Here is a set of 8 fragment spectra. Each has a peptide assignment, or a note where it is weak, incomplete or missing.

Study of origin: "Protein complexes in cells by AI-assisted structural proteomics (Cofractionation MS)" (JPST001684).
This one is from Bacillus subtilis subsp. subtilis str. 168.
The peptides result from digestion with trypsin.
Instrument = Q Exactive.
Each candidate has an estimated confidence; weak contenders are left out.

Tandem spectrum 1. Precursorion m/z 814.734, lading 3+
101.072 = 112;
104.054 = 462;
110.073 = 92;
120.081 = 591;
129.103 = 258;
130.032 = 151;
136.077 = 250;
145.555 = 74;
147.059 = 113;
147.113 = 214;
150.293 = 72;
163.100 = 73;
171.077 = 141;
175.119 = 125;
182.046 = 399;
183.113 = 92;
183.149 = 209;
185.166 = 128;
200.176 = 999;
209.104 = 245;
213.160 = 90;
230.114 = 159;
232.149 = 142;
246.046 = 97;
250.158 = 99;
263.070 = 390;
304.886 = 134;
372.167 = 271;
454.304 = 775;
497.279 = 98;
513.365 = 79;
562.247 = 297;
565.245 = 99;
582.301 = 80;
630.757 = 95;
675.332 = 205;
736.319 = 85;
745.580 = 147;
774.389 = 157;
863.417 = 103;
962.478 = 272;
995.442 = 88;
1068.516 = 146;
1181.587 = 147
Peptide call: AHYPLYFMC[+71.0371]GLLTSVIGNEDK (fairly high, 90%)
Peaks accounted for: 104.054 (immonium M), 110.073 (immonium H), 120.081 (immonium F), 129.103 (y1-H2O), 136.077 (immonium Y), 147.113 (y1), 209.104 (b2), 372.167 (b3), 562.247 (y5), 582.301 (b5), 675.332 (y6), 962.478 (y9)

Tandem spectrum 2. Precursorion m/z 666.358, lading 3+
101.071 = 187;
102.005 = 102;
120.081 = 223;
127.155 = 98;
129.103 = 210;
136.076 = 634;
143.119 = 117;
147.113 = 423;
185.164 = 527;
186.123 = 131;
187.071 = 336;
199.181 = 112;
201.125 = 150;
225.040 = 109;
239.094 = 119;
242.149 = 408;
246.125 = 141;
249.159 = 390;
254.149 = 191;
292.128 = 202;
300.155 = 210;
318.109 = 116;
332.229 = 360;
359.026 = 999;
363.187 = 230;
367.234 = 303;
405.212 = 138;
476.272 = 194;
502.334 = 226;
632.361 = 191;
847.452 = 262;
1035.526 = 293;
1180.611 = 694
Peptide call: EGIIQYLSSDLFEGIGKK (fairly high, 90%)
PTMs: none
Explained intensity: 40%
Bonds covered: 6 of 17
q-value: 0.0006
Peaks accounted for: 101.071 (immonium Q), 120.081 (immonium F), 129.103 (y1-H2O), 136.076 (immonium Y), 147.113 (y1), 187.071 (b2), 300.155 (b3), 332.229 (y3), 405.212 (int(IQY)), 502.334 (y5), 1180.611 (y11)

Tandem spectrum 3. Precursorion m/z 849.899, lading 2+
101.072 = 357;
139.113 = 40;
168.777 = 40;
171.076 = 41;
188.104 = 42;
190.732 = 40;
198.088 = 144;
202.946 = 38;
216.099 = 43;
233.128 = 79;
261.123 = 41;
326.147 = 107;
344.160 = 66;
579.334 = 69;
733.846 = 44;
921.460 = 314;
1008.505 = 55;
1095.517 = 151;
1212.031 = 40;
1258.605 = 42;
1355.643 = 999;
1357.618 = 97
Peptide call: NTQPYSSPC[+71.0371]AGSIFR (fairly high, 90%)
Peaks accounted for: 101.072 (immonium Q), 188.104 (a2), 198.088 (b2-H2O), 216.099 (b2), 233.128 (int(PY-CO)), 261.123 (int(PY)), 326.147 (b3-H2O), 344.160 (b3), 579.334 (y5), 733.846 (y13-NH3^2+), 921.460 (y8), 1008.505 (y9), 1095.517 (y10), 1258.605 (y11), 1355.643 (y12)

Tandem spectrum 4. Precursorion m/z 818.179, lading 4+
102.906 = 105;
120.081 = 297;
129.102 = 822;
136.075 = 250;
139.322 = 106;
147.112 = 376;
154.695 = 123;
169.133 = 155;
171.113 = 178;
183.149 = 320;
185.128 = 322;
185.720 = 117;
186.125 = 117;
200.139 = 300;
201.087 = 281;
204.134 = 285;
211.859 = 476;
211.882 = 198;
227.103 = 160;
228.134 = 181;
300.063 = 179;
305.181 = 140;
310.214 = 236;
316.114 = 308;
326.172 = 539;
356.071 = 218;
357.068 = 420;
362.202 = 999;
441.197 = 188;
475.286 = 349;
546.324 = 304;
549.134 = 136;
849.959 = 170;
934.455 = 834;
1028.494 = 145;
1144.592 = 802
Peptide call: NLDKVISEETKMPVLIAEDPLDC[+71.0371]VAIGTGK (fairly high, 90%)
Peaks accounted for: 129.102 (y1-H2O), 147.112 (y1), 171.113 (int(VA)), 185.128 (int(IA)), 186.125 (y2-H2O), 200.139 (a2), 201.087 (int(AE)), 204.134 (y2), 228.134 (b2), 305.181 (y3), 310.214 (int(PVL)), 316.114 (int(AED)), 326.172 (int(DPL)), 362.202 (y4), 441.197 (int(DPLD)), 475.286 (y5), 546.324 (y6), 1144.592 (y11)

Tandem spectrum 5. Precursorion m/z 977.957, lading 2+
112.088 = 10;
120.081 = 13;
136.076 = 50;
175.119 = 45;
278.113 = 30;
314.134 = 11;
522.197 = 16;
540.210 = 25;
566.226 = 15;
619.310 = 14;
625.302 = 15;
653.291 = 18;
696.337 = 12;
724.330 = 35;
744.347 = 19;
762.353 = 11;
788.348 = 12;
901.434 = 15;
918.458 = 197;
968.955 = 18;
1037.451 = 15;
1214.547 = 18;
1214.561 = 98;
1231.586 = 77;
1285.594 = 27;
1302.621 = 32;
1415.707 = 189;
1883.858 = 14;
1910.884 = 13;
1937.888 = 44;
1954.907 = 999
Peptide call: GGYFDLAPTDLGENC[+71.0371]RR (fairly high, 90%)
Peaks accounted for: 112.088 (immonium R-NH3), 120.081 (immonium F), 136.076 (immonium Y), 175.119 (y1), 278.113 (b3), 314.134 (int(PTD)), 522.197 (b5-H2O), 540.210 (b5), 619.310 (y4), 625.302 (a6), 653.291 (b6), 696.337 (a7), 724.330 (b7), 788.348 (y6-NH3), 901.434 (y7-NH3), 918.458 (y7), 968.955 (parent-H2O^2+), 1037.451 (b10), 1214.561 (y10-NH3), 1231.586 (y10), 1285.594 (y11-NH3), 1302.621 (y11), 1415.707 (y12), 1954.907 (parent)

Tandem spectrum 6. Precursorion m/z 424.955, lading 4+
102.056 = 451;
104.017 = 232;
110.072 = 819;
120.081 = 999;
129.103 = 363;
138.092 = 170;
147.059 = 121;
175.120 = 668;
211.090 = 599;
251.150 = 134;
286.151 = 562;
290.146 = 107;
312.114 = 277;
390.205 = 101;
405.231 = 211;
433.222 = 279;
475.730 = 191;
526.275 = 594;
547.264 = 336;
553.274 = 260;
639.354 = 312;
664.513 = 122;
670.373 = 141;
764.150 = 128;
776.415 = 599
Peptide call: REFNEAC[+71.0371]HLHVDR (fairly high, 90%)
Peaks accounted for: 102.056 (immonium E), 110.072 (immonium H), 120.081 (immonium F), 175.120 (y1), 251.150 (int(HL)), 286.151 (b2), 290.146 (y2), 312.114 (int(C[+71.0371]H)), 405.231 (a3), 433.222 (b3), 475.730 (y7^2+), 526.275 (y4), 547.264 (b4), 639.354 (y5), 776.415 (y6)

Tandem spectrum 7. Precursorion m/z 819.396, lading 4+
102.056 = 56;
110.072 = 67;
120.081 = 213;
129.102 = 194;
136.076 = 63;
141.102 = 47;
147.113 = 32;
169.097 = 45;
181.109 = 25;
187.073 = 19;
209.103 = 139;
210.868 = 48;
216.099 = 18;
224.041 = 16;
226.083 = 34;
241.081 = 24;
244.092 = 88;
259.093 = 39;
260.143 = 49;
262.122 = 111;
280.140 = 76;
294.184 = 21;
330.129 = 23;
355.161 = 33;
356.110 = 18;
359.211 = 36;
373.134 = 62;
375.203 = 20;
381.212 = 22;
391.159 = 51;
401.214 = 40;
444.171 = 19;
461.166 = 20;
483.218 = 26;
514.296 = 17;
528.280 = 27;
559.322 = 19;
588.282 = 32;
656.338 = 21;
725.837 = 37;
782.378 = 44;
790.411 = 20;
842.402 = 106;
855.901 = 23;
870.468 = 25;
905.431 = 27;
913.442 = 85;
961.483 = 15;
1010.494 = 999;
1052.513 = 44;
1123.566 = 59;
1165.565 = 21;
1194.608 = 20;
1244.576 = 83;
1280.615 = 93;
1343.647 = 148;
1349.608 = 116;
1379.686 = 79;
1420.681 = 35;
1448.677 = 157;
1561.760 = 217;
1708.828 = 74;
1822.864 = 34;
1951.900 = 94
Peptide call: HAAPFQSLHDAC[+71.0371]VIFNEEALPAGEQFSFK (fairly high, 90%)
Peaks accounted for: 102.056 (immonium E), 110.072 (immonium H), 120.081 (immonium F), 129.102 (y1-H2O), 141.102 (int(AP-CO)), 147.113 (y1), 169.097 (int(AP)), 181.109 (a2), 187.073 (int(DA)), 209.103 (b2), 216.099 (int(QS)), 226.083 (int(NE-H2O)), 241.081 (int(EE-H2O)), 244.092 (int(NE)), 259.093 (int(EE)), 280.140 (b3), 294.184 (y2), 330.129 (int(EEA)), 355.161 (int(PAGE)), 373.134 (int(NEE)), 375.203 (int(IFN)), 381.212 (y3), 391.159 (int(FNE)), 444.171 (int(NEEA)), 483.218 (int(PAGEQ)), 528.280 (y4), 588.282 (b11^2+), 656.338 (y5), 842.402 (y7), 905.431 (y16-NH3^2+), 913.442 (y8), 1010.494 (y9), 1123.566 (y10), 1194.608 (y11), 1349.608 (b12), 1420.681 (a13), 1448.677 (b13), 1561.760 (b14), 1708.828 (b15), 1822.864 (b16), 1951.900 (b17)

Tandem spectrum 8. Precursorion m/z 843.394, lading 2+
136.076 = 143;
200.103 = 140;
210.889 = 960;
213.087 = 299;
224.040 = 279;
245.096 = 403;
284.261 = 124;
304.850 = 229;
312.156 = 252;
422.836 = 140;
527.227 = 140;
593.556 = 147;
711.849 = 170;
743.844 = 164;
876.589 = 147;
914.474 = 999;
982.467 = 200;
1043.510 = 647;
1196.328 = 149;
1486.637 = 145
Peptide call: AQPM[+15.9949]LM[+15.9949]GC[+71.0371]YGIGVSR (low, 60%) / something else (low, 40%)
Peaks accounted for: 136.076 (immonium Y), 200.103 (b2), 711.849 (y13-CH4SO^2+), 743.844 (y13^2+), 982.467 (y9)